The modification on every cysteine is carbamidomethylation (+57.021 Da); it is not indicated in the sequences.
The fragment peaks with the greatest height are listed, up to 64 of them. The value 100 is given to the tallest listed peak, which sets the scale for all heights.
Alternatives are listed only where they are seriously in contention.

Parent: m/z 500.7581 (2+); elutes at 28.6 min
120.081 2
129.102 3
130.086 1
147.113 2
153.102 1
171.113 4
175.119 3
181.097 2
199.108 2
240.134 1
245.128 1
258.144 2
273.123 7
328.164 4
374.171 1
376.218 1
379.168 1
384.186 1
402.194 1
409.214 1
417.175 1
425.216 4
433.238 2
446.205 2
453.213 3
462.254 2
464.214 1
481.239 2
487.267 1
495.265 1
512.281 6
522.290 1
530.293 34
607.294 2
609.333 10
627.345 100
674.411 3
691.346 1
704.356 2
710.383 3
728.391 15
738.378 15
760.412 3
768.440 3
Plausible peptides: {"[+27.9949]-FPTPPGTQK": "85%"}
Chemical formula: C46H69N11O14 | Calculated monoisotopic mass: 999.5025 Da | Precursor error: -0.9 ppm | Cleavages seen: 6 of 8 | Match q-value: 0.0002 | Observed mass: 999.502 Da | Order not shown by the fragments: F1-P2, T7-Q8
Marked peaks: immonium F = 120.08, y1-18 = 129.10, y1-17 = 130.09, y1 = 147.11, int PT-28 = 171.11, int PT-18 = 181.10, int PT = 199.11, a2 = 245.13, y2-17 = 258.14, b2 = 273.12, b3 = 374.17, y3 = 376.22, int PGTQ = 384.19, y4 = 433.24, b4-18 = 453.21, int PPGTQ = 481.24, y5-18 = 512.28, y5 = 530.29, y6-18 = 609.33, y6 = 627.35, y7-18 = 710.38, y7 = 728.39

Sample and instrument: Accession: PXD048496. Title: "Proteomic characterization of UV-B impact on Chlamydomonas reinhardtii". Sample origin: Chlamydomonas reinhardtii. The digesting enzyme was trypsin. The peptides were measured on Q Exactive HF.